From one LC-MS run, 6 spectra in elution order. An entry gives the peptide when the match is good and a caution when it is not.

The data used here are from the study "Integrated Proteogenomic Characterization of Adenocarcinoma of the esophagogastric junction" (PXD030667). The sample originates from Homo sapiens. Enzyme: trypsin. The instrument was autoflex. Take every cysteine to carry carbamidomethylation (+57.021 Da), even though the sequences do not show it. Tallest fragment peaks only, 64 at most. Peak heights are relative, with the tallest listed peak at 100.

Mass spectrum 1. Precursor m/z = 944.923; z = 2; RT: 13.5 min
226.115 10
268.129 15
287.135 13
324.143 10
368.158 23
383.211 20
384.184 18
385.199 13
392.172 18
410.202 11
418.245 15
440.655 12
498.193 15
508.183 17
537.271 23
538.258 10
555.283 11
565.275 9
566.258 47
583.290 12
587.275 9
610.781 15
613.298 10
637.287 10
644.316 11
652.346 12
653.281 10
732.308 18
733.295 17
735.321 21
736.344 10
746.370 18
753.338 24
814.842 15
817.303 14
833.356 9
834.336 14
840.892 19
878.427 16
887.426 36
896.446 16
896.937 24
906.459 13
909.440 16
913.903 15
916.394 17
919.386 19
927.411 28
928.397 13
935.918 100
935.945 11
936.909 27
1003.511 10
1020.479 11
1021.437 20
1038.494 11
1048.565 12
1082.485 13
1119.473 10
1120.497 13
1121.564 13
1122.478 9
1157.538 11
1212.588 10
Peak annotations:
| m/z | ion |
|---|---|
| 498.193 | y4 |
| 732.308 | y6 |
| 833.356 | y7 |
| 1021.437 | y9 |
| 753.338 | y14^2+ |
| 226.115 | b2 |
| 384.184 | b4 |
| 583.290 | b6 |
| 1157.538 | b12 |
| 537.271 | y5-H3PO4 |
| 916.394 | y8-H2O |
| 1121.564 | y11-H3PO4 |
| 565.275 | b6-H2O |
| 566.258 | b6-NH3 |
| 653.281 | b7-NH3 |
| 1038.494 | b11-H2O |
| 814.842 | b16-NH3^2+ |
| 935.918 | p-H2O^2+ |
| 287.135 | internal-SAQ |
Suggested sequence: QPASAQSTPSTTPHSS[Phospho]PK
Probability correct: 65%
Not ruled out: QPASAQSTPSTTPHS[Phospho]SPK (20%); QPASAQSTPSTT[Phospho]PHSSPK (10%)
Positional isomers that this scan does not fully resolve.
Source protein: Putative monooxygenase p33MONOX (KIAA1191, Q96A73)

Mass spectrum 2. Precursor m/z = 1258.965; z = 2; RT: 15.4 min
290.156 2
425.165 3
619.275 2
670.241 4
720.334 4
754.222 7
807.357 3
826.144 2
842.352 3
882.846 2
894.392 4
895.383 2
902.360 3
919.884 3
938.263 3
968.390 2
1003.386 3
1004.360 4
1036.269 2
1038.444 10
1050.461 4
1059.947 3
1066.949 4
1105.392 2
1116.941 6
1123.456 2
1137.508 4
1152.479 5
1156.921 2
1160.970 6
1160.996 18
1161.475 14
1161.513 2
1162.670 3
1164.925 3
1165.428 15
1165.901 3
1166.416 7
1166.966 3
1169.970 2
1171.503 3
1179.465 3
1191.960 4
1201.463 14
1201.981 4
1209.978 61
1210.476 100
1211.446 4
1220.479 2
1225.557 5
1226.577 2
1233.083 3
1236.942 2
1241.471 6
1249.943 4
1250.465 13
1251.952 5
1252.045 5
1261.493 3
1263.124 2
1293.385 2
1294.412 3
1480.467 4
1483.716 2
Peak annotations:
| m/z | ion |
|---|---|
| 619.275 | y6 |
| 720.334 | y7 |
| 807.357 | y8 |
| 894.392 | y9 |
| 1038.444 | y11 |
| 1137.508 | y12 |
| 968.390 | y19^2+ |
| 754.222 | b7 |
| 1036.269 | b9 |
| 1293.385 | b11 |
| 1003.386 | y20-NH3^2+ |
| 1166.966 | y23-NH3^2+ |
| 938.263 | b9-H3PO4 |
| 1209.978 | p-H3PO4^2+ |
| 1249.943 | p-H2O^2+ |
| 1250.465 | p-NH3^2+ |
| 1210.476 | p-H3PO4^2+ isotope |
Suggested sequence: S[Phospho]TPESGDS[Phospho]DKESVGSSSTSNEGGR
Probability correct: 40%
Not ruled out: S[Phospho]TPESGDSDKES[Phospho]VGSSSTSNEGGR (15%); STPES[Phospho]GDS[Phospho]DKESVGSSSTSNEGGR (10%); ST[Phospho]PESGDS[Phospho]DKESVGSSSTSNEGGR (5%)
Positional isomers that this scan does not fully resolve.

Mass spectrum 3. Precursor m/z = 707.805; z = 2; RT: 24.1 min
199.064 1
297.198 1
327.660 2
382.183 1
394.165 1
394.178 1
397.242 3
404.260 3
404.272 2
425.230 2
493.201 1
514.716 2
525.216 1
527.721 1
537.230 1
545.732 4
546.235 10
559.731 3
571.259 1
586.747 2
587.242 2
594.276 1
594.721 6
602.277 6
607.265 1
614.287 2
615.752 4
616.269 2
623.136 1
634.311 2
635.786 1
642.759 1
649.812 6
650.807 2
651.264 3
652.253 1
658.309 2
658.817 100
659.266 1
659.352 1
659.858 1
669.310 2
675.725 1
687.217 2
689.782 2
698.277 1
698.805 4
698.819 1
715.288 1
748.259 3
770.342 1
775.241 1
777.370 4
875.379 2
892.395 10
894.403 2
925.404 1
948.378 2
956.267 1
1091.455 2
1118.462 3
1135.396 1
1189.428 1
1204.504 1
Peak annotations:
| m/z | ion |
|---|---|
| 777.370 | y6 |
| 669.310 | b6-H3PO4 |
| 658.817 | p-H3PO4^2+ |
| 698.805 | p-H2O^2+ |
Suggested sequence: S[Phospho]IEDIEERTDK
Probability correct: 55%

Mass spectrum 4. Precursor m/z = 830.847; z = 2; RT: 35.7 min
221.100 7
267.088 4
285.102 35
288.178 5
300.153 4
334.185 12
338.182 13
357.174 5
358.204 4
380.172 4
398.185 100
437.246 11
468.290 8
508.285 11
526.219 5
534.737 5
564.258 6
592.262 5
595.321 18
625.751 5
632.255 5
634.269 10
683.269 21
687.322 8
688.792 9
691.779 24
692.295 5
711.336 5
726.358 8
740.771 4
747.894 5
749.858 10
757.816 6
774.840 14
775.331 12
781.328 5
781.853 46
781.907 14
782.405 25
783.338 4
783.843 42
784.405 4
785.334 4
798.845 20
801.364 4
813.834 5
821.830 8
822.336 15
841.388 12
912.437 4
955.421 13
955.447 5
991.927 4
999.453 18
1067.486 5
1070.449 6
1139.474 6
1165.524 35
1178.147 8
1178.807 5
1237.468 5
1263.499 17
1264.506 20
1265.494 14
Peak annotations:
| m/z | ion |
|---|---|
| 338.182 | y2 |
| 999.453 | y8 |
| 1263.499 | y10 |
| 632.255 | y10^2+ |
| 688.792 | y11^2+ |
| 285.102 | b2 |
| 398.185 | b3 |
| 783.338 | y6-H2O |
| 534.737 | y9-H3PO4^2+ |
| 1165.524 | y10-H3PO4 |
| 267.088 | b2-H2O |
| 334.185 | b3-CH4SO |
| 380.172 | b3-H2O |
| 564.258 | b5-H3PO4 |
| 781.853 | p-H3PO4^2+ |
| 798.845 | p-CH4SO^2+ |
| 821.830 | p-H2O^2+ |
| 822.336 | p-NH3^2+ |
| 1264.506 | y10 isotope |
Suggested sequence: M[Oxidation]HLPS[Phospho]PTDSNFYR
Probability correct: 98%
Chemical formula: C69H102N19O25PS | Cleavages seen: 4 of 12 | Source protein: Epidermal growth factor receptor (EGFR, P00533)

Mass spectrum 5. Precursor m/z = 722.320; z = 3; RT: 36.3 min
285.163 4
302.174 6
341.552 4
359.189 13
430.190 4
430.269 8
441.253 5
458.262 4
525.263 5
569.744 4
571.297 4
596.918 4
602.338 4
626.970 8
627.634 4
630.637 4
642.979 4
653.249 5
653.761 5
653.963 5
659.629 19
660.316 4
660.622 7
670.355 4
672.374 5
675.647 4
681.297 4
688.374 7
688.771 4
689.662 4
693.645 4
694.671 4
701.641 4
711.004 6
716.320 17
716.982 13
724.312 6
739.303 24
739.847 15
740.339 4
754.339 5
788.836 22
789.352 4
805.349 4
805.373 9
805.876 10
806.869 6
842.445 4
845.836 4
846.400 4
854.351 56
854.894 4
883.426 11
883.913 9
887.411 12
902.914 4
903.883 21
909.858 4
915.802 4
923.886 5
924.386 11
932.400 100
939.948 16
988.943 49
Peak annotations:
| m/z | ion |
|---|---|
| 887.411 | y8 |
| 653.249 | y11^2+ |
| 688.771 | y12^2+ |
| 739.303 | y13^2+ |
| 788.836 | y14^2+ |
| 854.351 | y15^2+ |
| 903.883 | y16^2+ |
| 932.400 | y17^2+ |
| 988.943 | y18^2+ |
| 659.629 | y18^3+ |
| 302.174 | b3 |
| 359.189 | b4 |
| 458.262 | b5 |
| 688.374 | b7 |
| 739.847 | y14-H3PO4^2+ |
| 805.373 | y15-H3PO4^2+ |
| 845.836 | y15-NH3^2+ |
| 854.894 | y16-H3PO4^2+ |
| 883.426 | y17-H3PO4^2+ |
| 923.886 | y17-NH3^2+ |
| 939.948 | y18-H3PO4^2+ |
| 571.297 | b6-H2O |
| 670.355 | b7-H2O |
| 842.445 | b9-H2O |
| 430.269 | a5 |
| 689.662 | p-H3PO4^3+ |
| 716.320 | p-H2O^3+ |
| 805.876 | y15-H3PO4^2+ isotope |
| 924.386 | y17-NH3^2+ isotope |
Suggested sequence: STIGVMVTAS[Phospho]HNPEEDNGVK
Probability correct: 75%
Not ruled out: STIGVMVT[Phospho]ASHNPEEDNGVK (15%)
Positional isomers that this scan does not fully resolve.
Source protein: Phosphoacetylglucosamine mutase (PGM3, O95394)

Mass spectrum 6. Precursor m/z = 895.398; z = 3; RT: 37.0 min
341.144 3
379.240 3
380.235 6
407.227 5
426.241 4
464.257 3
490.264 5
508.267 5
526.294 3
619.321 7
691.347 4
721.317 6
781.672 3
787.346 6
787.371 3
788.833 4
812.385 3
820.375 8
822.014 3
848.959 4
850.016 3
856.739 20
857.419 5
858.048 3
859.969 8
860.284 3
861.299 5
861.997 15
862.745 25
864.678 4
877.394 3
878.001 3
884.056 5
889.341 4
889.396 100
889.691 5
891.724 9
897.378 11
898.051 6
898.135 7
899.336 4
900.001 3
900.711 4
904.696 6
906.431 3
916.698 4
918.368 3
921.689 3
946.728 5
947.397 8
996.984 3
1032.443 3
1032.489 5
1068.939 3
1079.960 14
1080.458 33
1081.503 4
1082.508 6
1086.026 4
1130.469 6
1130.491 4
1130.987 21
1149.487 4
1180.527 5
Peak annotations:
| m/z | ion |
|---|---|
| 788.833 | y14^2+ |
| 1079.960 | y19^2+ |
| 1130.491 | y20^2+ |
| 526.294 | b5 |
| 1081.503 | y20-H3PO4^2+ |
| 407.227 | b4-H2O |
| 508.267 | b5-H2O |
| 862.745 | p-H3PO4^3+ |
| 889.396 | p-H2O^3+ |
| 341.144 | internal-PQD |
| 1080.458 | y19^2+ isotope |
Suggested sequence: EPVVTPQDLEGPGRAES[Phospho]KES[Phospho]VGSR
Probability correct: 20%
Not ruled out: EPVVTPQDLEGPGRAES[Phospho]KESVGS[Phospho]R (20%); EPVVTPQDLEGPGRAESKES[Phospho]VGS[Phospho]R (20%)
Positional isomers that this scan does not fully resolve.